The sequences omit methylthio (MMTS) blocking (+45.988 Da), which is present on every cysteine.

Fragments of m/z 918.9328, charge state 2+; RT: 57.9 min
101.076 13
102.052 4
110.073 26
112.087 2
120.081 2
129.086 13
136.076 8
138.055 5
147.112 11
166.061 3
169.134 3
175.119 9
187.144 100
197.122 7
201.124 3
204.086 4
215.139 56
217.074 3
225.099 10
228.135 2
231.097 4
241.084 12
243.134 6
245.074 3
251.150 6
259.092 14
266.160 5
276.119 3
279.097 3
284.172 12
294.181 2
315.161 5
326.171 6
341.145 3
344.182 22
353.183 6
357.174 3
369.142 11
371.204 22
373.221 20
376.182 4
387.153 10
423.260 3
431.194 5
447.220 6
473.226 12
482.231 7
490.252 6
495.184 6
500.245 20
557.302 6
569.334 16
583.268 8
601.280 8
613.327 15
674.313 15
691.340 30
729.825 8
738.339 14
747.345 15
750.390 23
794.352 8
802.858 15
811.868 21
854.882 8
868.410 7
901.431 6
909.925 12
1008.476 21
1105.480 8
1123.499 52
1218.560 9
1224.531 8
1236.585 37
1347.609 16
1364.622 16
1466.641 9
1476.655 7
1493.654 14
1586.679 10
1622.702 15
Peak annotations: 110.07 immonium H | 147.11 y1 | 187.14 a2 | 215.14 b2 | 225.10 int(SH) | 231.10 int(EE-28) | 243.13 int(LE) | 251.15 int(HL) | 259.09 int(EE) | 266.16 y2-18 | 284.17 y2 | 326.17 b3-18 | 344.18 b3 | 357.17 int(QLD) | 369.14 int(EEQ-18) | 371.20 y3 | 387.15 int(EEQ) | 473.23 b4 | 482.23 y4-18 | 500.25 y4 | 583.27 b5-18 | 601.28 b5 | 613.33 y5 | 674.31 y11-17^2 | 738.34 y12-18^2 | 747.35 y12^2 | 750.39 y6 | 802.86 y13-18^2 | 811.87 y13^2 | 868.41 y14^2 | 909.93 prec-18^2 | 1008.48 y8 | 1105.48 y9-18 | 1123.50 y9 | 1218.56 y10-18 | 1224.53 b10 | 1236.59 y10 | 1347.61 y11-17 | 1364.62 y11 | 1466.64 b12 | 1476.66 y12-17 | 1622.70 y13
Peptide: TLEEQLDEEHLESHK
Reliability: almost certain
Runners-up: none found
Formula: C77H121N21O31
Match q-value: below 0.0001
From protein: PALM2-AKAP2 fusion (PALM2AKAP2, A0A8V0XZE8)
Residues: 290-304
Taxon: Gallus gallus
Observed mass: 1835.851 Da

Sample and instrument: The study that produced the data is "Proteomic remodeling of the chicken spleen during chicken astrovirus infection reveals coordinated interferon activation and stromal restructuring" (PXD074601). Source organism: Gallus gallus. Experimental condition: strain: specific-pathogen-free White Leghorn; material: spleen; time: 4 days post-infection. Protein digestion was performed with trypsin. Instrument = Q Exactive.